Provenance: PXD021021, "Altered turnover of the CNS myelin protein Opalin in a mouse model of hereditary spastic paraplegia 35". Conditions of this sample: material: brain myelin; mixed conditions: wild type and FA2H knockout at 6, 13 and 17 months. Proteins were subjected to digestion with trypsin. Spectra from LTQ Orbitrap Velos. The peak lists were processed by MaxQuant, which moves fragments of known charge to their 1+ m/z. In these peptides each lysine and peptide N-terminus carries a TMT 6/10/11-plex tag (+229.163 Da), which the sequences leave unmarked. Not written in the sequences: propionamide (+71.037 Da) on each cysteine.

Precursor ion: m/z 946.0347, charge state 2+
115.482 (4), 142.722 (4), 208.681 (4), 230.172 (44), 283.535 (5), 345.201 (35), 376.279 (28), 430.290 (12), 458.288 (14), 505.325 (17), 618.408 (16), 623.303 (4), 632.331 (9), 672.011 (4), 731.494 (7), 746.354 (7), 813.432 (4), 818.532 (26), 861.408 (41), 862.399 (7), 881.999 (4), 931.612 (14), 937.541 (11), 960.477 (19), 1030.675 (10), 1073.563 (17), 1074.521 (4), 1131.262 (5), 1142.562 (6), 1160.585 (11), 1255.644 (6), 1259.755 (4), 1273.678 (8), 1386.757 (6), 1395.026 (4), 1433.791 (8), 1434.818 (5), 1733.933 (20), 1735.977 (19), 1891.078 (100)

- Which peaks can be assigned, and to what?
  intact tag: 230.172
b1: 345.201
y1: 376.279
a2: 430.290
b2: 458.288
y2: 505.325
y3: 618.408
b3: 632.331
y4: 731.494
y5: 818.532
b5: 861.408
y6: 931.612
precursor-NH3²⁺: 937.541
b6: 960.477
y7: 1030.675
b7: 1073.563
b8: 1160.585
y9: 1259.755
b9: 1273.678
b10: 1386.757
y10: 1433.791
precursor: 1891.078

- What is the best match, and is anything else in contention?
  DICNDVLSLLEK
Assignment confidence: 99%
Next best: none

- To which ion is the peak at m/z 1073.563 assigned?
  The ion b7 accounts for m/z 1073.563: the first 7 residues (DICNDVL), charge 1+.

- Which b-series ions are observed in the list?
  b1, b2, b3, b5, b6, b7, b8, b9 and b10.

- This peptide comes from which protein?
  14-3-3 protein zeta/delta (Ywhaz, P63101), residues 92 to 103.